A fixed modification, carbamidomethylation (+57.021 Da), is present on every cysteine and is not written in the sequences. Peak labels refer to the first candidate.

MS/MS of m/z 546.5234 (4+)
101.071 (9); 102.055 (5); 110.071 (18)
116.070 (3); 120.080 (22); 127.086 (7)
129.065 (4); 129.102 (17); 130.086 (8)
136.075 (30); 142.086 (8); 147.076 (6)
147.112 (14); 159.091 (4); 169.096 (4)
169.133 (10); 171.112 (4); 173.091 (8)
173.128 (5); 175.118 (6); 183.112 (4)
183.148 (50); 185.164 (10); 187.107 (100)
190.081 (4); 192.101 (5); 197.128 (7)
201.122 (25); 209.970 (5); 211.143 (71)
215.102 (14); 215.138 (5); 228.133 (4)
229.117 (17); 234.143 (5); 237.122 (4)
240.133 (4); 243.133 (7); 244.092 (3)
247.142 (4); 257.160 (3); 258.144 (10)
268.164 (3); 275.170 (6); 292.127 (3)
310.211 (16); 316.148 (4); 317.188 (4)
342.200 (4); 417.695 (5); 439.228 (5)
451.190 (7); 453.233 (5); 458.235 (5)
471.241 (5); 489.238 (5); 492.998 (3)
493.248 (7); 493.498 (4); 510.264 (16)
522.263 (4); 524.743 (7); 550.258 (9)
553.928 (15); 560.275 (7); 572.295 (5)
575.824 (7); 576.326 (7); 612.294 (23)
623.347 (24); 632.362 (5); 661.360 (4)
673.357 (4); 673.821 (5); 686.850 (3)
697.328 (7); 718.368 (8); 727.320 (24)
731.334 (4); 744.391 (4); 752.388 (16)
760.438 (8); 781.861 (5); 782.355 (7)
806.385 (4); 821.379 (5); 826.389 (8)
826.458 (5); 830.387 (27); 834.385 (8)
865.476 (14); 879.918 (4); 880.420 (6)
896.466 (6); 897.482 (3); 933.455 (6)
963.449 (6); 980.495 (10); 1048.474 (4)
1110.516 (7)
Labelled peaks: 147.11 (y1); 275.17 (y2); 612.29 (y5); 727.32 (y6); 826.39 (y7); 963.45 (y8); 1110.52 (y9); 673.82 (y11^2); 731.33 (y12^2); 781.86 (y13^2); 830.39 (y14^2); 553.93 (y14^3); 879.92 (y15^2); 493.00 (y17^4); 215.10 (b2); 453.23 (b12^3); 129.10 (y1-18); 130.09 (y1-17); 257.16 (y2-18); 258.14 (y2-17); 821.38 (y14-18^2); 187.11 (a2); 310.21 (internal VPL); 451.19 (internal PTDH); 550.26 (internal PTDHV); 697.33 (internal PTDHVF); 101.07 (imm. Q); 110.07 (imm. H); 120.08 (imm. F); 136.08 (imm. Y); 493.25 (y17^4 13C); 493.50 (y17^4 13C2); 880.42 (y15^2 13C)
Best match: DVPLVPTDHVFHVN(deam)SSYQK (secure, 99%)
Modified residues: deamidation on N14
Formula: C99H147N25O31
Mass error: -2.3 ppm
Bonds covered: 13 of 18
Source protein: Aspartate aminotransferase (LOC116291719, A0A6P8HQA5)
Observed mass: 2182.064 Da
Order taken from the database: D1-V2, P3-L4, H9-V10, S15-Y17

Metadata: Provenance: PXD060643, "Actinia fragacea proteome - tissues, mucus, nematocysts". The origin of the sample is Actinia fragacea. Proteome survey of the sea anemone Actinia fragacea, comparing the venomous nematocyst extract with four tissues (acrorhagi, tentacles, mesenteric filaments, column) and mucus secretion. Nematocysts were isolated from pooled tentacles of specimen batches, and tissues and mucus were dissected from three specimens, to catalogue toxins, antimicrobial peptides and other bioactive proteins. Conditions of this sample: extract: SDT buffer protein extract, trypsin digest. The enzyme used for digestion was trypsin. Instrument and fragmentation method: Q Exactive HF, HCD.